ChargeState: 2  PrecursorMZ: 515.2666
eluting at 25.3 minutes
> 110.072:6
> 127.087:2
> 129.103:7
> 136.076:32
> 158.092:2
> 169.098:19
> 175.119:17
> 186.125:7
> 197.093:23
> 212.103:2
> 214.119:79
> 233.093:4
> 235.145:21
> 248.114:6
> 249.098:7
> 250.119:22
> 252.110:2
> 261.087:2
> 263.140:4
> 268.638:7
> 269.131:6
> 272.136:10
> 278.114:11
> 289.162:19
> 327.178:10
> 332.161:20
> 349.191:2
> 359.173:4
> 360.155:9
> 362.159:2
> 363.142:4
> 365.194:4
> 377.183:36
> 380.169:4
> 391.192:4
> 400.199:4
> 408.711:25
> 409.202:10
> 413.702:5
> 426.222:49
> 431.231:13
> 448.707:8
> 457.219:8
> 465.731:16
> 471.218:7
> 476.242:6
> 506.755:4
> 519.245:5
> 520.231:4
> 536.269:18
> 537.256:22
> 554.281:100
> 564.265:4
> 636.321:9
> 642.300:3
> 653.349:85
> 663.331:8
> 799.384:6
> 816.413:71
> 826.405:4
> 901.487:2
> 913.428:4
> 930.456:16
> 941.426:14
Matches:
1) VNYVQHNR (confidence 99%)
Chemical formula: C44H68N16O13; Calculated monoisotopic mass: 1028.5152 Da; Share of listed intensity explained: 81%; Bond coverage: 7 of 7; Taxon: Homo sapiens; Neutral mass: 1028.519 Da
Labelled peaks: 175.119 is y1, 289.162 is y2, 426.222 is y3, 554.281 is y4, 653.349 is y5, 327.178 is y5^2, 816.413 is y6, 408.711 is y6^2, 930.456 is y7, 465.731 is y7^2, 214.119 is b2, 377.183 is b3, 158.092 is y1-17, 272.136 is y2-17, 536.269 is y4-18, 537.256 is y4-17, 269.131 is y4-17^2, 636.321 is y5-17, 799.384 is y6-17, 400.199 is y6-17^2, 913.428 is y7-17, 457.219 is y7-17^2, 197.093 is b2-17, 359.173 is b3-18, 360.155 is b3-17, 186.125 is a2, 349.191 is a3, 506.755 is precursor-17^2, 235.145 is int YV-28, 250.119 is int NY-28, 252.110 is int HN, 263.140 is int YV, 278.114 is int NY, 365.194 is int VQH, 380.169 is int QHN, 110.072 is imm. H, 136.076 is imm. Y

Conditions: Sample origin: Homo sapiens. The data were collected using HCD fragmentation.